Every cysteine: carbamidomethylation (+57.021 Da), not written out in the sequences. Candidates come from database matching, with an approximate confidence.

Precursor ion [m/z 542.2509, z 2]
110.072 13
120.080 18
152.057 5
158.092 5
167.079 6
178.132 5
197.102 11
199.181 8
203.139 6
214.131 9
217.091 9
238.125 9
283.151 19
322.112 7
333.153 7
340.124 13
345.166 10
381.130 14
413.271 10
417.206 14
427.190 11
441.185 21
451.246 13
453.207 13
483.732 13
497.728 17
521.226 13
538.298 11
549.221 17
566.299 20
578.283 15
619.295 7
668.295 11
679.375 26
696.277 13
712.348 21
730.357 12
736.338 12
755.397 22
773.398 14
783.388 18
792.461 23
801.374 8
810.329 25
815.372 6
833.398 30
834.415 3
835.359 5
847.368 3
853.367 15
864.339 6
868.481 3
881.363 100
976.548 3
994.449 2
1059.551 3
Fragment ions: 203.139 [y2]; 214.131 [b2]; 381.130 [b3]; 549.221 [b5]; 696.277 [b6]; 810.329 [b7]; 881.363 [b8]; 441.185 [b8^2]; 994.449 [b9]; 497.728 [b9^2]; 197.102 [b2-17]; 283.151 [b3-98]; 451.246 [b5-98]; 712.348 [b7-98]; 783.388 [b8-98]; 864.339 [b8-17]; 521.226 [a5]; 668.295 [a6]; 853.367 [a8]; 333.153 [int. AFN]; 120.080 [imm F]
Best candidate: GRS[Phospho]PAFNALA
Conf.: very high
Also possible: n/a
Formula: C44H71N14O16P | Precursor mass error: -3.5 ppm | Explained intensity: 50% | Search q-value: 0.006 | Observed mass: 1082.487 Da | Cleavage: one end was not made by the enzyme | Order not shown by the fragments: G1-R2, P4-A5

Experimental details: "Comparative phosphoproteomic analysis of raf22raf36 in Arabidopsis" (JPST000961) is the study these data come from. Organism of origin: Arabidopsis thaliana. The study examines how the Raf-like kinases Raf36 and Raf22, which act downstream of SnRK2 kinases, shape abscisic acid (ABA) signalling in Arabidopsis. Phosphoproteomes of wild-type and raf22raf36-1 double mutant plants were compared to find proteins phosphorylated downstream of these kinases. Phosphopeptide-enriched protein digests from Arabidopsis plants analysed by LC-MS/MS on a TripleTOF 5600. For digestion, trypsin was used. Run on TripleTOF 5600.